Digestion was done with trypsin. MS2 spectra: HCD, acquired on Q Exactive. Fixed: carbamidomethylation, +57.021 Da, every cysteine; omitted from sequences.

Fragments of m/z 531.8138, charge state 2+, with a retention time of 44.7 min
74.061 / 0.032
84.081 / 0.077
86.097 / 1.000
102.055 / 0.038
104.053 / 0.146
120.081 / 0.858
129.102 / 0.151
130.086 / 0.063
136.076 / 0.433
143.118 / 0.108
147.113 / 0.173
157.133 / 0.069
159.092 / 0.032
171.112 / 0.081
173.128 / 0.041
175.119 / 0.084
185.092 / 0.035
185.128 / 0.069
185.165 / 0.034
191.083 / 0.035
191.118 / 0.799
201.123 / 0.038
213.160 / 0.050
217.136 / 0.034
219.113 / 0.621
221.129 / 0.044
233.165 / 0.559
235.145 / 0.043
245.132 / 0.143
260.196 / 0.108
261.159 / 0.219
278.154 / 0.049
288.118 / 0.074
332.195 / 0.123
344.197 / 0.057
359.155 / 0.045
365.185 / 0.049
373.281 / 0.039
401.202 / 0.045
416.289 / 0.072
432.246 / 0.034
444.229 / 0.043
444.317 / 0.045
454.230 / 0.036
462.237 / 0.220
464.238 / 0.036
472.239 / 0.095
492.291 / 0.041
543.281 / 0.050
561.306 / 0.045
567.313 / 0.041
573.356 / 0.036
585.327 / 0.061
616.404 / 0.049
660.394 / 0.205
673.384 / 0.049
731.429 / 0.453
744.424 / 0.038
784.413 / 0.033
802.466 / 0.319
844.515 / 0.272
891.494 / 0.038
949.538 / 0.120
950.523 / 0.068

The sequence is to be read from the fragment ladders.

For the precursor at m/z 531.8138 in charge state 2+, the neutral mass is 1061.613 Da.

The y ions, taken from the C-terminus, build up from water plus a proton (19.018):
y1 147.113: +128.095 = K
y2 260.196: +113.083 = L/I
y? 416.289: +156.093 = a gap (could be R, or G + V, in either order)
y? 616.404: +200.115 = a gap (could be L/I + S, or T + V, in either order)
y? 731.429: +115.025 = D
y? 802.466: +71.037 = A
y? 949.538: +147.072 = F
Last y ion to whole peptide (MH+): 113.08 = L/I

The b ions, taken from the N-terminus, build up from a proton (1.007):
b2 261.159: +260.152 = a gap (could be F + L/I, in either order)
b3 332.195: +71.036 = A

Combined: LFAD{200.115}{156.093}LK. These steps give only the mass of each gap. L is written for L/I.

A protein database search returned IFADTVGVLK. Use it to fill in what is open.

200.115: TV, 200.116 by calculation
156.093: GV, 156.090 by calculation
Peptide mass: 1061.612 Da (calculated).

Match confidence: confident, 99%
Peaks accounted for:
| m/z | ion |
|---|---|
| 86.097 | Imm-L/I |
| 120.081 | Imm-F |
| 191.118 | int. FA-CO |
| 219.113 | int. FA |
| 233.165 | a2 |
| 731.429 | y7 |
| 802.466 | y8 |
| 261.159 | b2 |
| 147.113 | y1 |
| 129.102 | y1-H2O |
| 332.195 | b3 |
| 949.538 | y9 |
| 260.196 | y2 |
| 84.081 | Imm-K-NH3 |
| 288.118 | int. ADT |
| 416.289 | y4 |
| 130.086 | y1-NH3 |
| 213.160 | int. VL |
| 616.404 | y6 |
| 173.128 | int. TV-CO |
| 201.123 | int. TV |
| 185.165 | int. VL-CO |
| 74.061 | Imm-T |